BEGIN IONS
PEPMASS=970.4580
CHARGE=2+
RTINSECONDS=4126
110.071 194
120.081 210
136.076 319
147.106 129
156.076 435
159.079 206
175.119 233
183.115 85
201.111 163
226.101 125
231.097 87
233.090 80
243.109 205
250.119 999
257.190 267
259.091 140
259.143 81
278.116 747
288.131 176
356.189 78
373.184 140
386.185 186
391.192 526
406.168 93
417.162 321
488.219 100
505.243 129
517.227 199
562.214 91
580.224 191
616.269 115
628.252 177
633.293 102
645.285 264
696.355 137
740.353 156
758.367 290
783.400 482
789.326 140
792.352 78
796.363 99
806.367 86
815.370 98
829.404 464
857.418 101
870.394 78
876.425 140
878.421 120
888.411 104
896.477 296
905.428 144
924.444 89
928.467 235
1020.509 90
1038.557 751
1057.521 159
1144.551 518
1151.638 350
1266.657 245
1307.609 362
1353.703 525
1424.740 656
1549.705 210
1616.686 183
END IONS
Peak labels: 156.08 -> y1+; 386.19 -> y3+; 517.23 -> y4+; 645.29 -> y5+; 758.37 -> y6+; 829.40 -> y7+; 928.47 -> y8+; 1057.52 -> y9+; 1144.55 -> y10+; 1307.61 -> y11+; 1549.71 -> y13+; 278.12 -> b2+; 391.19 -> b3+; 505.24 -> b4+; 633.29 -> b5+; 796.36 -> b6+; 628.25 -> y5-NH3+; 373.18 -> b3-H2O+; 488.22 -> b4-NH3+; 616.27 -> b5-NH3+; 250.12 -> a2+; 243.11 -> internal-NQ; 356.19 -> internal-INQ; 406.17 -> internal-NQY; 110.07 -> immonium H; 136.08 -> immonium Y
Sequence: NYINQYSEVAIQMVMH (prob. 99%)
Monoisotopic mass: 1938.8968 Da | Termini: one end was not made by the enzyme | Order not shown by the fragments: N1-Y2, V14-M15

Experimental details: Protein digestion was performed with trypsin.